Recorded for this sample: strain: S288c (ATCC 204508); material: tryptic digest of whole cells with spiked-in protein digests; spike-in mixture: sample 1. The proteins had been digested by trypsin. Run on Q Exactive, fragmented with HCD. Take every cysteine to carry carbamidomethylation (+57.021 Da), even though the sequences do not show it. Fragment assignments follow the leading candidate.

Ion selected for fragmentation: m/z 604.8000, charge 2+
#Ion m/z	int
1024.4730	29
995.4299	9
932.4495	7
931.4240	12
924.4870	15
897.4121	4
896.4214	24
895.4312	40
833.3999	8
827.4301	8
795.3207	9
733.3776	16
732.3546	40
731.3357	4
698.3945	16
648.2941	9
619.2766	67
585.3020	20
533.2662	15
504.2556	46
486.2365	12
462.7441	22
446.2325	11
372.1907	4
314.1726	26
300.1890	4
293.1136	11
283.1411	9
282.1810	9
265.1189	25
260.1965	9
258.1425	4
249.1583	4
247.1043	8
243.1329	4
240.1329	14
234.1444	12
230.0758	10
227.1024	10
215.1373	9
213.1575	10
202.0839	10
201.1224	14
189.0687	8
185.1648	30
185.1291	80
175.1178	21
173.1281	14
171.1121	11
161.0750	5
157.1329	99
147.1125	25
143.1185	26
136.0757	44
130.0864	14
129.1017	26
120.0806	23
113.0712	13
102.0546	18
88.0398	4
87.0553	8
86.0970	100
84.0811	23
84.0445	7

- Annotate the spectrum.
  y1: 175.1178
y4: 504.2556
y5: 619.2766
y7: 895.4312
y8: 1024.4730
b2: 185.1291
b3: 314.1726
y4-H2O: 486.2365
a2: 157.1329
internal SN: 202.0839
internal LE: 243.1329
internal EY-CO: 265.1189
internal EY: 293.1136
immonium E-H2O: 84.0445
immonium L/I: 86.0970
immonium N: 87.0553
immonium D: 88.0398
immonium E: 102.0546
immonium Y: 136.0757

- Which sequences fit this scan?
  ALEYIDSNQR
Est. probability: 0.99

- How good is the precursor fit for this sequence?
  The error is +1.8 ppm, given a calculated m/z of 604.7989.

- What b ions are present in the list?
  b2 and b3.